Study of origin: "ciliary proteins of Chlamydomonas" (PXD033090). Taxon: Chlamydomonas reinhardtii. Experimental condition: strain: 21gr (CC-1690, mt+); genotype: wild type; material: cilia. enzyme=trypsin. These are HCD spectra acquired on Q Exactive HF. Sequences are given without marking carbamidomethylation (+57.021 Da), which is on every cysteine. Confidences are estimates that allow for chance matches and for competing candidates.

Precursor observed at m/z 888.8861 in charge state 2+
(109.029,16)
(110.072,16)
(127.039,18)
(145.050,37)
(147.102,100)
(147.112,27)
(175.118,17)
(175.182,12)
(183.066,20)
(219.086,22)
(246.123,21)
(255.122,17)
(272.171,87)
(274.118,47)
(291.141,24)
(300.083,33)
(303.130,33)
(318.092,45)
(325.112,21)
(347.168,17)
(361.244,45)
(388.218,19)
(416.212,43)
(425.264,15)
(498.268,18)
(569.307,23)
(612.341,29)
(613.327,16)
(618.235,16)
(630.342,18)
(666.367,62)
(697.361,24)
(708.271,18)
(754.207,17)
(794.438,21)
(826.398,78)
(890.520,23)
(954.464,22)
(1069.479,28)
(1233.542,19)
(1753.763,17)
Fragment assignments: 666.367 [y(6)] | 318.092 [b(3)] | 300.083 [b(3)-H2O] | 1069.479 [y(9)] | 569.307 [y(5)] | 954.464 [y(8)] | 794.438 [y(7)] | 708.271 [b(6)] | 175.118 [y(1)] | 110.072 [imm(H)] | 425.264 [y(3)]
Leading candidate: DSDLNYDCQPGSHLR - 99%
PTMs: only the fixed ones
Monoisotopic mass: 1775.7533 Da
Species: Chlamydomonas reinhardtii
Residues whose order the peaks leave open: D1-D3, L4-Y6, G11-S12, H13-L14